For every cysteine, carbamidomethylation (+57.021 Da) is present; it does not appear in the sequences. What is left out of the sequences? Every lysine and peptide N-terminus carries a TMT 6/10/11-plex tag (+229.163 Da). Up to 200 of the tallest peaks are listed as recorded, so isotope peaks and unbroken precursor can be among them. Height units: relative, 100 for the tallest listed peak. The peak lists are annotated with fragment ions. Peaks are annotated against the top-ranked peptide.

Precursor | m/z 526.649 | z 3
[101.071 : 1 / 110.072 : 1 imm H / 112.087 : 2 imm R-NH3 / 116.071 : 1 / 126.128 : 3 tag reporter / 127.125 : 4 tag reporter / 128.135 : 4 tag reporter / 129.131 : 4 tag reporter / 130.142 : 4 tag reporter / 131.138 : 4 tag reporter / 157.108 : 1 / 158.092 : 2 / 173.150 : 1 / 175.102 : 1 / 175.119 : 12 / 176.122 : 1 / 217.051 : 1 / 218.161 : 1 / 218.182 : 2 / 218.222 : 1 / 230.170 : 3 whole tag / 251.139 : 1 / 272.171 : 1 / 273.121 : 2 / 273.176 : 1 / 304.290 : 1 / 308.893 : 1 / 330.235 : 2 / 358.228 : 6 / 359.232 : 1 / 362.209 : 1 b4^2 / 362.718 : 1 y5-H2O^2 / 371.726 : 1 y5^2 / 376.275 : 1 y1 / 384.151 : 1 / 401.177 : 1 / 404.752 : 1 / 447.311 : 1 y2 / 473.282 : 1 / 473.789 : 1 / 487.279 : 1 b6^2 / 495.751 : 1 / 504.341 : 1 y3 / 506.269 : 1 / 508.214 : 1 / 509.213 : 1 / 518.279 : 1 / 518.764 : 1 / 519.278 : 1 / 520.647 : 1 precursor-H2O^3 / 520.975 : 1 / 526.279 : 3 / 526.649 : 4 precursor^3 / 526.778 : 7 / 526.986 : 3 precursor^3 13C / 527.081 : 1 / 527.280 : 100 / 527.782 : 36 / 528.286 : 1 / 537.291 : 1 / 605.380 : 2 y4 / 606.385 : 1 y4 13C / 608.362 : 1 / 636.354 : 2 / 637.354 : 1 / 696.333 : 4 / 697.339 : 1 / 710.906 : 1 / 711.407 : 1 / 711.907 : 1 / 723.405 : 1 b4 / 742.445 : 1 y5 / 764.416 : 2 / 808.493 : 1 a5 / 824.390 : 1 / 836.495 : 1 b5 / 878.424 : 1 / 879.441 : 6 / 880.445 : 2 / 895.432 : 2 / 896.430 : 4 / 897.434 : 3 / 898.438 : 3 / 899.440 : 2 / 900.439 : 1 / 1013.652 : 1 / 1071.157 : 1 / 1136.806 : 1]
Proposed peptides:
#1 RHEAIHTGAK, good, 90%
Modified residues: only the fixed ones
Calculated monoisotopic mass: 1576.9204 Da
Intensity explained: 17%
Protein match: MYC associated zinc finger protein (Maz, A0A8I5YBK6)
Taxon: Rattus norvegicus
Order not shown by the fragments: R1-A4

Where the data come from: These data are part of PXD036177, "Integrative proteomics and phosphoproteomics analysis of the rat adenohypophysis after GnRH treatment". organism=Rattus norvegicus. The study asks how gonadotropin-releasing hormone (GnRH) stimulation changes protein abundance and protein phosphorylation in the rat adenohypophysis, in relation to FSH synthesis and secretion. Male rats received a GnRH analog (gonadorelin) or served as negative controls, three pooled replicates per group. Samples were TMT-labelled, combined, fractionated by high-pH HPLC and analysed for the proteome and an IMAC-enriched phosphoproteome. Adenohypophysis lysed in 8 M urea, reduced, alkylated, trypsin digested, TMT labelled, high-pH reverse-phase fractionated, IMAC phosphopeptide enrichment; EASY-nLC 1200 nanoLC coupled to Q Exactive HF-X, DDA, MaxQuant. Experimental condition: material: adenohypophysis; multiplexed conditions: negative control and GnRH (gonadorelin) treated. enzyme=trypsin. Fragmentation used: HCD.